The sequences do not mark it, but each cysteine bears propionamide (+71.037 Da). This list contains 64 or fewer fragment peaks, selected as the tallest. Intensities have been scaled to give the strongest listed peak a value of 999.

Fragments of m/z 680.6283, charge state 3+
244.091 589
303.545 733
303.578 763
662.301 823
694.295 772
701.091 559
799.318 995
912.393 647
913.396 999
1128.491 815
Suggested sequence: ATGHSGGGCISQGQSYDTDK
Assignment confidence: 0.60
Measured neutral mass: 2038.863 Da
Assigned peaks: 913.396 = y8+; 1128.491 = y10+; 799.318 = b9+; 912.393 = b10+

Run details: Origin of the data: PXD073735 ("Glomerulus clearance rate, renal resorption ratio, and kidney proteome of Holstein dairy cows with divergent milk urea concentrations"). The sample originates from Bos taurus. Sample conditions: strain: German Holstein; material: kidney cortex and medulla; medium: total mixed ration, 15% crude protein. Enzyme: trypsin. Acquisition was done on Q Exactive HF.